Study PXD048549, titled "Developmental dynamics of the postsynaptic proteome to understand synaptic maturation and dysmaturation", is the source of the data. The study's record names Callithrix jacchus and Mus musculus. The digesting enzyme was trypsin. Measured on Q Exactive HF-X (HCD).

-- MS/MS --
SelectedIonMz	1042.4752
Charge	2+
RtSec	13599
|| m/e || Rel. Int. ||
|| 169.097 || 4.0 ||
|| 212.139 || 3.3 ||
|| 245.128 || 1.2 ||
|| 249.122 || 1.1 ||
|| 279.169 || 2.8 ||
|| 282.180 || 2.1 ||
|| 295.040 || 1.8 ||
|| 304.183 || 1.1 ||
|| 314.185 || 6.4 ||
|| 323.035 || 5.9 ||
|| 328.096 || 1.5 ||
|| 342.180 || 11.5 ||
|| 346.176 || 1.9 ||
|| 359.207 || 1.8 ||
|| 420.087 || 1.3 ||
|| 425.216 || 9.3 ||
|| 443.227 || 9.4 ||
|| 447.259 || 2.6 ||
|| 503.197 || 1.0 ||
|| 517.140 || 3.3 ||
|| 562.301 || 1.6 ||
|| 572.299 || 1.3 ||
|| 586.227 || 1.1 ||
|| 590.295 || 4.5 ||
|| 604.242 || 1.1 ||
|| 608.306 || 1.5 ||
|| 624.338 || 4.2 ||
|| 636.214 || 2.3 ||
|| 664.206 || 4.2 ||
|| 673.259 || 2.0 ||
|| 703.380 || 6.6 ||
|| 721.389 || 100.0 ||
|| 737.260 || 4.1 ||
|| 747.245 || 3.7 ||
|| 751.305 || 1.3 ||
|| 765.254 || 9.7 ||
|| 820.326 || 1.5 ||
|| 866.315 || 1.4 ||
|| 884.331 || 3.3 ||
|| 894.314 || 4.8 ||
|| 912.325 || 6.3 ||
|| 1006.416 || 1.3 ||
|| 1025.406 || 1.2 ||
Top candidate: TTTSEELEDMLESGNPAIF
Conf.: uncertain, 60%
Other contenders: other (uncertain, 40%)
Annotation:
279.169	y2
447.259	y4
1006.416	b9